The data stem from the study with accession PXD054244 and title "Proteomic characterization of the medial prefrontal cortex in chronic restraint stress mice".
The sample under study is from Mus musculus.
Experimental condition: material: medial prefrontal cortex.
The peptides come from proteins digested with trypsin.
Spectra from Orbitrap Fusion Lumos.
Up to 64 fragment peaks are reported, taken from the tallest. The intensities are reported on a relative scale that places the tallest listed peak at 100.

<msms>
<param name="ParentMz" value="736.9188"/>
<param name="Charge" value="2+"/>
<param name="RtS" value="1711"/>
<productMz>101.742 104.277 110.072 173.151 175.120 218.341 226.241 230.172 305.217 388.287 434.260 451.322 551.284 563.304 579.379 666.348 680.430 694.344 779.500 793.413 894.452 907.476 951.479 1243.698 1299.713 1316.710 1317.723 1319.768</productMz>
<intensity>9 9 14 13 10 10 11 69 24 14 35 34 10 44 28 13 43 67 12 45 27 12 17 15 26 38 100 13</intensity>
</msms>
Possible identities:
1. [+304.2071]-EEMVTGAK[+304.2071] - very strong, 99%
Modifications: a TMTpro tag on the N-terminus and a TMTpro tag on K8 | Molecular formula: C51[13C]14H111N11[15N]4O20S | Calculated monoisotopic mass: 1471.8202 Da | Mass error: +2.0 ppm | Share of listed intensity explained: 51% | Backbone bonds with an ion: 7 of 7 | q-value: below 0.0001 | Source protein: E3 ubiquitin-protein ligase synoviolin (Syvn1, Q9DBY1) | Residues: 296-303 | Taxon: Mus musculus
Peak labels: 305.217 [tag ion] | 434.260 [b1] | 451.322 [y1] | 563.304 [b2] | 579.379 [y3] | 666.348 [a3] | 680.430 [y4] | 694.344 [b3] | 779.500 [y5] | 793.413 [b4] | 894.452 [b5] | 951.479 [b6]